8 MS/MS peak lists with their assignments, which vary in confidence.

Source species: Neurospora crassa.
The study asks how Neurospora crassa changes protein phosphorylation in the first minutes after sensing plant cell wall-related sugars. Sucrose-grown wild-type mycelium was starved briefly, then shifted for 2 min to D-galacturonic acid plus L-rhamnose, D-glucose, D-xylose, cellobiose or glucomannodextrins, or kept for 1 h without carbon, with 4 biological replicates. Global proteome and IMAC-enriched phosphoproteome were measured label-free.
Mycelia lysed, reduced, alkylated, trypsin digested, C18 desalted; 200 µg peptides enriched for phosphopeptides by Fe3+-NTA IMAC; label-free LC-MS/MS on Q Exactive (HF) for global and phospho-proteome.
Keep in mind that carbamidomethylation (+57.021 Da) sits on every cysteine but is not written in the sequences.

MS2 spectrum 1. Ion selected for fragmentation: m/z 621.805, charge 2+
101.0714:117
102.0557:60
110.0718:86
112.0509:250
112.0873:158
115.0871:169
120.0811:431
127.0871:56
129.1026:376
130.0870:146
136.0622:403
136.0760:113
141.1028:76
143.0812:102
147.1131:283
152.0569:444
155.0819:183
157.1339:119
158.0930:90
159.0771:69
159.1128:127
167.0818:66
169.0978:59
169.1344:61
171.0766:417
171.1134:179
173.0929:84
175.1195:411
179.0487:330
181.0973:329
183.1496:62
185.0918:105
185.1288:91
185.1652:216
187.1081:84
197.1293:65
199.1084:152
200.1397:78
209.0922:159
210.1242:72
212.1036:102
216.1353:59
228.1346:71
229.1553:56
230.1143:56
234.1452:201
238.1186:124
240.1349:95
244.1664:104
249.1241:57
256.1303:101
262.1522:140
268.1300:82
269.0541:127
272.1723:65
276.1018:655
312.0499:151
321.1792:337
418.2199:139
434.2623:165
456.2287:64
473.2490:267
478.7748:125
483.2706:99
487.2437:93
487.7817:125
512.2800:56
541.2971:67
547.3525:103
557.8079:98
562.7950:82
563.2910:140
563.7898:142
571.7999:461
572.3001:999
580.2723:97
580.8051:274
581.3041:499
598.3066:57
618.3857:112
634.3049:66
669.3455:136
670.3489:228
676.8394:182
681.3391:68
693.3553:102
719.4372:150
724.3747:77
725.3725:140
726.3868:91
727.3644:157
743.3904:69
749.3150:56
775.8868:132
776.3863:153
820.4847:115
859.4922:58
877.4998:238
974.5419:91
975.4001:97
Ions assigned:
* 129.1026 = y1-H2O
* 130.0870 = y1-NH3
* 147.1131 = y1
* 171.0766 = b2-H3PO4
* 216.1353 = y2-H2O
* 234.1452 = y2
* 268.1300 = b3-H3PO4
* 269.0541 = b2
* 321.1792 = y3
* 434.2623 = y4
* 478.7748 = y10-H2O 2+
* 487.7817 = y10 2+
* 547.3525 = y5
* 618.3857 = y6
* 719.4372 = y7
* 820.4847 = y8
* 859.4922 = y9-H2O
* 877.4998 = y9
* 974.5419 = y10
Interpretation: ST(ph)PGTTALLSSK (tentative, 60%) / S(ph)TPGTTALLSSK (tentative, 40%)
The fragments leave the site open.

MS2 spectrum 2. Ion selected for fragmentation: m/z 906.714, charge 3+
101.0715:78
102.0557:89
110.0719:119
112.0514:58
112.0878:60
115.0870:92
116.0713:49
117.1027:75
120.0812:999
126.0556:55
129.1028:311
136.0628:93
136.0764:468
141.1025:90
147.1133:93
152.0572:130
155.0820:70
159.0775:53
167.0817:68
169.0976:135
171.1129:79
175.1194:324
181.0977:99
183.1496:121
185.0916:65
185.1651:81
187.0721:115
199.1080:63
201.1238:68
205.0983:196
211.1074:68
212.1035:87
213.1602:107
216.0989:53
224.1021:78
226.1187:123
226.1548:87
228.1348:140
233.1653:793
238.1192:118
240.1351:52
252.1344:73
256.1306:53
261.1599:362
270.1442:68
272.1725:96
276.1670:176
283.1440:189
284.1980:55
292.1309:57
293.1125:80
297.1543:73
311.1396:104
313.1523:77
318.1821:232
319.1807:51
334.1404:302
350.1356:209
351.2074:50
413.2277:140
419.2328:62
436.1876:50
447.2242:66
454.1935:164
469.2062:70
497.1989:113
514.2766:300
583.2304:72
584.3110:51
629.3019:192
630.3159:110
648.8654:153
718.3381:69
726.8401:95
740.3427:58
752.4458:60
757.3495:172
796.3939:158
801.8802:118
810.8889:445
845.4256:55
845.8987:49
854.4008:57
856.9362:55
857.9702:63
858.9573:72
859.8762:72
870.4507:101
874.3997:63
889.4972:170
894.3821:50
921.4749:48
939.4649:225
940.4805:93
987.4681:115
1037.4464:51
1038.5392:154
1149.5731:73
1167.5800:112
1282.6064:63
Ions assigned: -
Interpretation: no reliable match

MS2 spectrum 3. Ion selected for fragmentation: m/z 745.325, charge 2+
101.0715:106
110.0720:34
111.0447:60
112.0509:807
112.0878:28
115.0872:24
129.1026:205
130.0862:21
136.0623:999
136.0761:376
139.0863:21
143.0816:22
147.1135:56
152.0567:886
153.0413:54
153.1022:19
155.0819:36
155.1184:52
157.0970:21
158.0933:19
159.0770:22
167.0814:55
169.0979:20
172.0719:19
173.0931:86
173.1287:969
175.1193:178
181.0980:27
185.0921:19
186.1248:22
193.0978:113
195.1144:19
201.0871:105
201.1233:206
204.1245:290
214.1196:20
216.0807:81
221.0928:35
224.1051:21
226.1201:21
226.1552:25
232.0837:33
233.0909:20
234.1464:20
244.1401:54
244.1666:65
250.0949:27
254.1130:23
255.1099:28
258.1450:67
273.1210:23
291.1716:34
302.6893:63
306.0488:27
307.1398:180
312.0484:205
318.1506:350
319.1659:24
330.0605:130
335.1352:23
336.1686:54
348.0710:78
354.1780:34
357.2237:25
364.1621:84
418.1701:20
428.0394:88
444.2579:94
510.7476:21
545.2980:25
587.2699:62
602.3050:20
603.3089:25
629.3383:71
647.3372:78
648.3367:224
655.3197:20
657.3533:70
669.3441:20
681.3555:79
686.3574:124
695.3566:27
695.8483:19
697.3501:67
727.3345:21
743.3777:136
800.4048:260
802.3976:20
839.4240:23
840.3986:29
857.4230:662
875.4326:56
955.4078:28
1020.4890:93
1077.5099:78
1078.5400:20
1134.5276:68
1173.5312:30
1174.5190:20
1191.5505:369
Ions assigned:
* 101.0715 = immonium Q
* 112.0878 = immonium R-NH3
* 136.0761 = immonium Y
* 158.0933 = y1-NH3
* 172.0719 = GGG internal
* 173.1287 = a2
* 175.1193 = y1
* 201.1233 = b2
* 214.1196 = VGG internal
* 244.1401 = y2-H3PO4
* 255.1099 = GQS-H2O internal
* 258.1450 = b3
* 273.1210 = GQS internal
* 335.1352 = GGGY internal
* 354.1780 = b5-H2O
* 357.2237 = y3-H3PO4
* 444.2579 = y4-H3PO4
* 510.7476 = y11-H3PO4 2+
* 629.3383 = y6-H3PO4
* 686.3574 = y7-H3PO4
* 743.3777 = y8-H3PO4
* 800.4048 = y9-H3PO4
* 857.4230 = y10-H3PO4
* 955.4078 = y10
* 1020.4890 = y11-H3PO4
* 1077.5099 = y12-H3PO4
* 1134.5276 = y13-H3PO4
* 1191.5505 = y14-H3PO4
Interpretation: TVGGGYGGGGGQSIS(ph)R (fairly confident, 95%) / TVGGGYGGGGGQS(ph)ISR (doubtful, 5%)
The fragments leave the site open.
Calculated monoisotopic mass: 1488.6358 Da
Explained intensity: 38%
Bond coverage: 4 of 15

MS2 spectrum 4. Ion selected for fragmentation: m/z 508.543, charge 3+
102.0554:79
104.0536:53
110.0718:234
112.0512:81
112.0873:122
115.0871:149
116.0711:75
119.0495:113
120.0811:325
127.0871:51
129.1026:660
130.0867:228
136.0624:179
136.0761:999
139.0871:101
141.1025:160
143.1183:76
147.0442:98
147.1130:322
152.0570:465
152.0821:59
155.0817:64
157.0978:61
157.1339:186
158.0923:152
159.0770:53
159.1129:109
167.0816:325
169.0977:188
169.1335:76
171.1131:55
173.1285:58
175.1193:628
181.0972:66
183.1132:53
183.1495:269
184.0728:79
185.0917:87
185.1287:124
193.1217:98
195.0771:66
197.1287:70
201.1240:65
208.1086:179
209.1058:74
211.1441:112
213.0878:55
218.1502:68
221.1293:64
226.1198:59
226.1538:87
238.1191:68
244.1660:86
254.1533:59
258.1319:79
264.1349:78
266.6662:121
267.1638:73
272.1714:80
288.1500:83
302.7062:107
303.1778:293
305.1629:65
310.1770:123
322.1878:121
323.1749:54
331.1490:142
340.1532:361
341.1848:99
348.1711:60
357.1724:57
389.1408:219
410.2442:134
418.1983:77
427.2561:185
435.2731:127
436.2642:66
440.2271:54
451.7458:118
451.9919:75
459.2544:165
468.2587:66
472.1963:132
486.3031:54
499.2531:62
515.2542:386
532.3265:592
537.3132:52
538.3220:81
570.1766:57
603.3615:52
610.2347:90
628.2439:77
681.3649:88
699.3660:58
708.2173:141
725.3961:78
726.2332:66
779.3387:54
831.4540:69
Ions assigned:
* 104.0536 = immonium M
* 112.0873 = immonium R-NH3
* 120.0811 = immonium F
* 158.0923 = y1-NH3
* 175.1193 = y1
* 266.6662 = y4 2+
* 267.1638 = y4 2+ isotope
* 288.1500 = b2
* 305.1629 = y2-NH3
* 322.1878 = y2
* 357.1724 = b3-H3PO4
* 435.2731 = y3
* 472.1963 = b4-H3PO4
* 532.3265 = y4
* 570.1766 = b4
* 603.3615 = y5
* 726.2332 = b6-H3PO4
Interpretation: RMS(ph)DSS(ph)PAPLFR (tentative, 55%) / RMS(ph)DS(ph)SPAPLFR (doubtful, 30%) / RMSDS(ph)S(ph)PAPLFR (doubtful, 10%)
The fragments leave the site open.

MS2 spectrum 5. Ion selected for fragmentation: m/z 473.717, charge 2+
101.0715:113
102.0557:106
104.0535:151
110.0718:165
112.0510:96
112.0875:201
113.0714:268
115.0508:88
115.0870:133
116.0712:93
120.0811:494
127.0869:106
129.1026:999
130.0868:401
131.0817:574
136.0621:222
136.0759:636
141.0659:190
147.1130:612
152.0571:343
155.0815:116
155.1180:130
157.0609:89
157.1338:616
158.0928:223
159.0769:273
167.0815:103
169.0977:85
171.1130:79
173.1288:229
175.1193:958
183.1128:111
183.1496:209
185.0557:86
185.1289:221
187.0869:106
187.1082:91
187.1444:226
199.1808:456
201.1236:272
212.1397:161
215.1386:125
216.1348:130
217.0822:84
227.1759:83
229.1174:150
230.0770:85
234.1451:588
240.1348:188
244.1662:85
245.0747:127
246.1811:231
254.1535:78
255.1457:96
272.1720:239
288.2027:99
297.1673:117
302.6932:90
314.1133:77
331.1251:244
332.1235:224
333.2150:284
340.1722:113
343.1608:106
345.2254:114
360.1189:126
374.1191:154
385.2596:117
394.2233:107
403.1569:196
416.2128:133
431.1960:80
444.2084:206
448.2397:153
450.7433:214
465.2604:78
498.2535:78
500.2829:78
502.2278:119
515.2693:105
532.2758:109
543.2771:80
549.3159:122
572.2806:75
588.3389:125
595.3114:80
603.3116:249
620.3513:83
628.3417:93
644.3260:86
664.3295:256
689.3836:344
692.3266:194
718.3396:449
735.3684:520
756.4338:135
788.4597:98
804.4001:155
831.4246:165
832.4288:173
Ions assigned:
* 120.0811 = immonium F
* 129.1026 = y1-H2O
* 130.0868 = y1-NH3
* 147.1130 = y1
* 157.1338 = a2
* 185.1289 = b2
* 216.1348 = y2-H2O
* 234.1451 = y2
* 254.1535 = b3-H3PO4
* 333.2150 = y3
* 448.2397 = y4
* 595.3114 = y5
* 664.3295 = y6-H3PO4
* 735.3684 = y7-H3PO4
Interpretation: LAS(ph)FDVSK (confident, 99%)
Calculated monoisotopic mass: 945.4209 Da
Explained intensity: 27%
Bond coverage: 6 of 7

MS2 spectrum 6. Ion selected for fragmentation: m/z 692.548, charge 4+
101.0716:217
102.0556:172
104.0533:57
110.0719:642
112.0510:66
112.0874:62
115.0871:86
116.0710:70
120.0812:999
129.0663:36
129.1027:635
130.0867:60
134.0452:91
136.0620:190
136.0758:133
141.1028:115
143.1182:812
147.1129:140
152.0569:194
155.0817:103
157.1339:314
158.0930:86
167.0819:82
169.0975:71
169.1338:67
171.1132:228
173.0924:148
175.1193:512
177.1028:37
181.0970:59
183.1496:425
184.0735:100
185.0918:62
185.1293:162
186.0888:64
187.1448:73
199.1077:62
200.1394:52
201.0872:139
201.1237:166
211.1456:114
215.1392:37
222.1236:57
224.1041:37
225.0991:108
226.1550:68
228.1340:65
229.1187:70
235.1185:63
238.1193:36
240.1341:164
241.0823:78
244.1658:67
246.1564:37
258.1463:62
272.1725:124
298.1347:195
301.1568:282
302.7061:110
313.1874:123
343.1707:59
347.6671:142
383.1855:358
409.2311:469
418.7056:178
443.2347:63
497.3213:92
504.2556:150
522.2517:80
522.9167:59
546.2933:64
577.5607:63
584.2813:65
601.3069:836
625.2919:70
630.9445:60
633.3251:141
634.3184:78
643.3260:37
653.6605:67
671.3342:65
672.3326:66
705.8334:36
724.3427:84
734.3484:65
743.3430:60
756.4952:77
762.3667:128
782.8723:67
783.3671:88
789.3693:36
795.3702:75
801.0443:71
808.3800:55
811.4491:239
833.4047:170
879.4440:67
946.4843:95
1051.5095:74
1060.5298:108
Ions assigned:
* 101.0716 = immonium Q
* 102.0556 = immonium E
* 110.0719 = immonium H
* 112.0874 = immonium R-NH3
* 143.1182 = a2
* 158.0930 = y1-NH3
* 171.1132 = b2
* 175.1193 = y1
* 200.1394 = a3
* 228.1340 = b3
* 240.1341 = LGS-H2O internal
* 258.1463 = LGS internal
* 409.2311 = y3
* 504.2556 = b11-H3PO4 2+
* 522.2517 = y9-NH3 2+
* 546.2933 = y4
* 633.3251 = y5
* 634.3184 = y5 isotope
* 705.8334 = y13-H3PO4 2+
* 724.3427 = b8
* 734.3484 = y14-H3PO4 2+
* 762.3667 = y6
* 782.8723 = y15-H3PO4 2+
* 783.3671 = y15-H3PO4 2+ isotope
* 833.4047 = y7
* 946.4843 = y8
* 1060.5298 = y9
Interpretation: GLGSSHGQTLS(ph)PGGS(ph)SHNLAESHPHR (tentative, 45%) / GLGSSHGQTLS(ph)PGGSS(ph)HNLAESHPHR (doubtful, 35%) / GLGSSHGQT(ph)LSPGGS(ph)SHNLAESHPHR (doubtful, 10%) / GLGSSHGQT(ph)LSPGGSS(ph)HNLAESHPHR (doubtful, 5%)
The fragments leave the site open.

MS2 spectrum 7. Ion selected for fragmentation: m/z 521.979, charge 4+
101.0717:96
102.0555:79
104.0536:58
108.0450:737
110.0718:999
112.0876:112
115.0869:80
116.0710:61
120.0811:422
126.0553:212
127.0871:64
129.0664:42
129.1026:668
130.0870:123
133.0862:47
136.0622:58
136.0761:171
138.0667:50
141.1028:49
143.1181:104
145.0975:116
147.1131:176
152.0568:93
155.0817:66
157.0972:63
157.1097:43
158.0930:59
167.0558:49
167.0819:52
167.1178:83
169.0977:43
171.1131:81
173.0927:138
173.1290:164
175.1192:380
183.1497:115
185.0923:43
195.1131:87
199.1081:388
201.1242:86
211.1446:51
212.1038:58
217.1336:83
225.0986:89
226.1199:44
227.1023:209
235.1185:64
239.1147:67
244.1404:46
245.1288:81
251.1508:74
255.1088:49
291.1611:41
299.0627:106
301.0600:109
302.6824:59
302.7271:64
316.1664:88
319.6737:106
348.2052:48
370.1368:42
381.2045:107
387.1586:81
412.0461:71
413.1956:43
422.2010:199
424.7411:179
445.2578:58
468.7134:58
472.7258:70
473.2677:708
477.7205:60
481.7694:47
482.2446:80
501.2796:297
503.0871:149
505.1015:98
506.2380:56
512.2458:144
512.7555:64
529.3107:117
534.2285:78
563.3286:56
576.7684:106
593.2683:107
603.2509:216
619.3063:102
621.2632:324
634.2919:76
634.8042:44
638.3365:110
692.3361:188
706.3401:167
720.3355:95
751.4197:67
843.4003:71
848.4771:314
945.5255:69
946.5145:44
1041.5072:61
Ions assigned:
* 102.0555 = immonium E
* 110.0718 = immonium H
* 112.0876 = immonium R-NH3
* 120.0811 = immonium F
* 157.1097 = y1-H2O
* 158.0930 = y1-NH3
* 175.1192 = y1
* 244.1404 = a2
* 255.1088 = b2-NH3
* 370.1368 = b3-NH3
* 381.2045 = y3-H3PO4
* 387.1586 = b3
* 422.2010 = y7-H3PO4 2+
* 472.7258 = y8-H3PO4 2+
* 482.2446 = y4-H3PO4
* 506.2380 = a4
* 534.2285 = b4
* 593.2683 = a5
* 603.2509 = b5-H2O
* 619.3063 = y5-H3PO4
* 621.2632 = b5
* 634.2919 = y11-H3PO4 2+
* 634.8042 = y11-H3PO4 2+ isotope
* 692.3361 = a6
* 706.3401 = y6-H3PO4
* 720.3355 = b6
* 843.4003 = y7-H3PO4
* 1041.5072 = y9-H3PO4
Interpretation: DRDFSVPEPTHSHTHS(ph)R (leaning, 75%) / DRDFSVPEPTHSHT(ph)HSR (doubtful, 15%) / DRDFSVPEPTHS(ph)HTHSR (doubtful, 5%)
The fragments leave the site open.

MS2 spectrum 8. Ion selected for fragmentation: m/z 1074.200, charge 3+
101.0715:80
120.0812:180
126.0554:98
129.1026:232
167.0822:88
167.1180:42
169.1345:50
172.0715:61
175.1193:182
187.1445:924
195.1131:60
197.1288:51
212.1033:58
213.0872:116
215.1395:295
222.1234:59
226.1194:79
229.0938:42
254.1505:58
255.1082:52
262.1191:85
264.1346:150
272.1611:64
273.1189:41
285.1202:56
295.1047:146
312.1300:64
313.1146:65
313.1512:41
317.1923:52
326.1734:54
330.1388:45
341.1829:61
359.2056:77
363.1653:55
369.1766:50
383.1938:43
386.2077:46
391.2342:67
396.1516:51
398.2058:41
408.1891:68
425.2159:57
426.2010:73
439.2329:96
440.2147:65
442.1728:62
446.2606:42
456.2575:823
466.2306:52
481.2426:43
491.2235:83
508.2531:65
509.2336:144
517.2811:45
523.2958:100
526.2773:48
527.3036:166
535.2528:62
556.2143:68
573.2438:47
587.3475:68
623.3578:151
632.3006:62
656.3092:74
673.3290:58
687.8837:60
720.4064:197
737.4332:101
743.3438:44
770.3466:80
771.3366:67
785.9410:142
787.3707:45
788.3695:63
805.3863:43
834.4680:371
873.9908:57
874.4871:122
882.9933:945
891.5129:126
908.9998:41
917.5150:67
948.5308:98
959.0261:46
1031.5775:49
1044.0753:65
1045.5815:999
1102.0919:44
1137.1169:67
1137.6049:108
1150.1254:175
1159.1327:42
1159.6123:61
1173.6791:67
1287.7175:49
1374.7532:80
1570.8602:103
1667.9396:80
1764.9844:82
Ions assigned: -
Interpretation: unassigned